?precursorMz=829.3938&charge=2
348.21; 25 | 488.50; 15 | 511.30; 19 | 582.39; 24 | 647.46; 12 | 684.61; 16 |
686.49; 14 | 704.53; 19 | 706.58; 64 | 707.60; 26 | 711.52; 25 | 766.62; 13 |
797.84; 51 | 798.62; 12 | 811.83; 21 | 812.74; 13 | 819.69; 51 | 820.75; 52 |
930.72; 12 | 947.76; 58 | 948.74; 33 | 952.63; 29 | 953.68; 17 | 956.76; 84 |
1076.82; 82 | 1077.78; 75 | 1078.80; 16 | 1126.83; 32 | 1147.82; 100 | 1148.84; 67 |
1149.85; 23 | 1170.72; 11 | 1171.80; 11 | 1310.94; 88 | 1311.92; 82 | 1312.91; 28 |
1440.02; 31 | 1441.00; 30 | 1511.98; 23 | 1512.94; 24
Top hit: M(+15.99)AEYAEQLW(+31.99)DLLK (probable)
Modified residues: oxidation on M1 and dioxidation on W9
Calculated mass: 1656.7705 Da
Mass error: +1.5 ppm
Intensity explained: 69%
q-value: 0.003
Neutral mass: 1656.773 Da
Fragment assignments:
348.21; 25 b3 | 488.50; 15 y4 | 511.30; 19 b4 | 582.39; 24 b5 | 647.46; 12 n/a | 684.61; 16 n/a |
686.49; 14 n/a | 704.53; 19 n/a | 706.58; 64 y5 | 707.60; 26 y5 13C | 711.52; 25 b6 | 766.62; 13 n/a |
797.84; 51 n/a | 798.62; 12 n/a | 811.83; 21 n/a | 812.74; 13 n/a | 819.69; 51 y6 | 820.75; 52 prec-H2O++ |
930.72; 12 y7-NH3 | 947.76; 58 y7 | 948.74; 33 y7 13C | 952.63; 29 b8 | 953.68; 17 b8 13C | 956.76; 84 n/a |
1076.82; 82 y8 | 1077.78; 75 n/a | 1078.80; 16 n/a | 1126.83; 32 n/a | 1147.82; 100 y9 | 1148.84; 67 y9 13C |
1149.85; 23 n/a | 1170.72; 11 b9 | 1171.80; 11 n/a | 1310.94; 88 y10 | 1311.92; 82 y10 13C | 1312.91; 28 n/a |
1440.02; 31 y11 | 1441.00; 30 y11 13C | 1511.98; 23 b12 | 1512.94; 24 b12 13C

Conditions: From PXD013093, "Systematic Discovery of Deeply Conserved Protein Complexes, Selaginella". Organism(s): Selaginella moellendorffii. Sample conditions: run type: fraction series; material: green tissue; extract: native protein extract, size exclusion chromatography; fraction: SEC fraction 12. The peptides result from digestion with trypsin. Data were collected on Orbitrap Fusion Lumos. Expect fragment mass errors of up to 0.5 m/z.